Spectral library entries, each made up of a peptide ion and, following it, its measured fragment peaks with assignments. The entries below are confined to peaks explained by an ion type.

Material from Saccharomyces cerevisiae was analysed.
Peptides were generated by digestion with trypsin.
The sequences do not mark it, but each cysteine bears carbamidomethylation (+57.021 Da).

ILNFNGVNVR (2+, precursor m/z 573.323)
moz 227.173, intensity 11, ion b2
moz 313.225, intensity 7, ion a3
moz 341.216, intensity 30, ion b3
moz 388.233, intensity 22, ion y3
moz 460.240, intensity 22, ion y8 2+
moz 487.297, intensity 3, ion y4
moz 508.270, intensity 24, ion y9-NH3 2+
moz 544.320, intensity 43, ion y5
moz 564.813, intensity 11, ion precursor-NH3 2+
moz 585.309, intensity 1, ion b5-NH3
moz 641.339, intensity 7, ion b6-H2O
moz 658.362, intensity 71, ion y6
moz 805.422, intensity 16, ion y7
moz 902.448, intensity 29, ion y8-NH3
moz 919.471, intensity 100, ion y8
Estimated confidence: 99%

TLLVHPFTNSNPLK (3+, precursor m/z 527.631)
moz 328.224, intensity 6, ion b3
moz 350.220, intensity 36, ion internal-LVH
moz 357.254, intensity 12, ion y3
moz 471.292, intensity 5, ion y4
moz 541.295, intensity 3, ion y5-NH3
moz 568.798, intensity 11, ion y10-H2O 2+
moz 569.292, intensity 3, ion y10-NH3 2+
moz 577.797, intensity 14, ion y10 2+
moz 627.331, intensity 3, ion y11 2+
moz 661.289, intensity 5, ion internal-PFTNSN
moz 661.408, intensity 4, ion b6
moz 773.411, intensity 3, ion y7
moz 790.459, intensity 3, ion b7-H2O
moz 1017.531, intensity 51, ion y9
moz 1366.747, intensity 100, ion y12
moz 1479.833, intensity 21, ion y13
Estimated confidence: 99%